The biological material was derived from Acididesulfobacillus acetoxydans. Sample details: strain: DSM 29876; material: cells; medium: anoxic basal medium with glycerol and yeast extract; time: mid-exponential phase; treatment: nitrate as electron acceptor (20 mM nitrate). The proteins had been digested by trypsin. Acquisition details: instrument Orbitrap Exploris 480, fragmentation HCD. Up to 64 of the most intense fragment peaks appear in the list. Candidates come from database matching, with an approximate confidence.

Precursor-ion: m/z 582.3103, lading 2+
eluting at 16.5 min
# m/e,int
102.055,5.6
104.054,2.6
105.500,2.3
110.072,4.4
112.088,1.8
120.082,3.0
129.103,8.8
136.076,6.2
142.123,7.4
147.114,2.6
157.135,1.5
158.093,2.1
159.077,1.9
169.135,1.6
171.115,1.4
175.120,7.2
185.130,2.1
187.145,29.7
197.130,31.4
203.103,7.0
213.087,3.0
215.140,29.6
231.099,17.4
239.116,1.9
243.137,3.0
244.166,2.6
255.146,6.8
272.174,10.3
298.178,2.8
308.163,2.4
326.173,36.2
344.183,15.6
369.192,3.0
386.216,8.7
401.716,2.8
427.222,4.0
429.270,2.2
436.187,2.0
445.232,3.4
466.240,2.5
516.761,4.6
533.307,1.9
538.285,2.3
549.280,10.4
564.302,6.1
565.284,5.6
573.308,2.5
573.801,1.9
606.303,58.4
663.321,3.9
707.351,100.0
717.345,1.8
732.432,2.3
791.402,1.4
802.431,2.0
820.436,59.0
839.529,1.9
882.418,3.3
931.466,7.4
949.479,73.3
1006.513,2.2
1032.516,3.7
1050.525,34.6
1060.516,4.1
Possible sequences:
  ITELTGYNPR: confident, 99%
Explained intensity: 87%
Bond coverage: 9 of 9
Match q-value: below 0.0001
From protein: Homeodomain-like (DEACI_4029, A0A8S0XD72)
Position in protein: 210-219
Order taken from the database: none
Interpreted peaks:
175.120 → y1 +R
272.174 → y2 +P
386.216 → y3 +N
549.280 → y4 +Y
606.303 → y5 +G
707.351 → y6 +T
820.436 → y7 +L
949.479 → y8 +E
1050.525 → y9 +T
215.140 → b2 +IT
344.183 → b3 +E
158.093 → y1-NH3
255.146 → y2-NH3
369.192 → y3-NH3
802.431 → y7-H2O
401.716 → y7-H2O²⁺
931.466 → y8-H2O
466.240 → y8-H2O²⁺
1032.516 → y9-H2O
516.761 → y9-H2O²⁺
197.130 → b2-H2O
326.173 → b3-H2O
187.145 → a2
573.308 → precursor-H2O²⁺
573.801 → precursor-NH3²⁺
159.077 → TG internal
203.103 → TE-CO internal
213.087 → TE-H2O internal
231.099 → TE internal
243.137 → EL internal
436.187 → TGYN internal
445.232 → TELT internal
102.055 → immonium E
112.088 → immonium R-NH3
136.076 → immonium Y